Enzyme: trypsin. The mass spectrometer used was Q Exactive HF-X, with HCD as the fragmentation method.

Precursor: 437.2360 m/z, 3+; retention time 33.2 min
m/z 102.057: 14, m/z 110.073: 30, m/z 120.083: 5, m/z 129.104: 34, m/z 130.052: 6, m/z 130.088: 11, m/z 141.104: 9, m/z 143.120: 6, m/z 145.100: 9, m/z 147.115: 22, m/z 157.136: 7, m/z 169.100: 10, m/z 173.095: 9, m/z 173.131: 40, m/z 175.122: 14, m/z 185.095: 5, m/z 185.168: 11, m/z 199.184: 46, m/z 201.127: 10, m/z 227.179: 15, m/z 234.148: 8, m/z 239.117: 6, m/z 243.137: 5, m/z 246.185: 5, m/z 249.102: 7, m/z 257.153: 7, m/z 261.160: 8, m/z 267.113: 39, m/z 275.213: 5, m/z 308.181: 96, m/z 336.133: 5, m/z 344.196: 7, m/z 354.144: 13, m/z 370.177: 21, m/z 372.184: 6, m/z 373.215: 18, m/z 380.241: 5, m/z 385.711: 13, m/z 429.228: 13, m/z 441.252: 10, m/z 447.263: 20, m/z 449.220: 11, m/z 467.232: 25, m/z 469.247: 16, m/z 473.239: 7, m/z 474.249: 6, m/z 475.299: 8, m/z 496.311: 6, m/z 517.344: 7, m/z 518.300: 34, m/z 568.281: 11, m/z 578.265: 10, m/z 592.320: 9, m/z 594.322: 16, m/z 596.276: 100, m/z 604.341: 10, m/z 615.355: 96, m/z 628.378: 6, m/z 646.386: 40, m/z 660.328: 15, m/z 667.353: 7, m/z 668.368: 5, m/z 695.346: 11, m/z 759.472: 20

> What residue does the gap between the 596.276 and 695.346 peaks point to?
The gap is 99.070, which matches valine (V), residue mass 99.068.

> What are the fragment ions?
147.12 y1+ +K
246.19 y2+ +V
447.26 y4+ +SN
518.30 y5+ +A
615.36 y6+ +P
308.18 y6++
267.11 b2+ +HE
354.14 b3+ +S
467.23 b4+ +L
596.28 b5+ +E
695.35 b6+ +V
129.10 y1-H2O+
130.09 y1-NH3+
249.10 b2-H2O+
336.13 b3-H2O+
449.22 b4-H2O+
578.27 b5-H2O+
239.12 a2+
568.28 a5+
667.35 a6+
141.10 int. PA-CO
169.10 int. PA
173.13 int. SL-CO
201.13 int. SL
243.14 int. LE
370.18 int. PASN
469.25 int. PASNV
102.06 Imm-E
110.07 Imm-H

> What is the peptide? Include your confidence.
HESLEVPASNVK
Assignment confidence: 0.99

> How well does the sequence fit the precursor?
+14.3 ppm, based on a calculated m/z of 437.2297.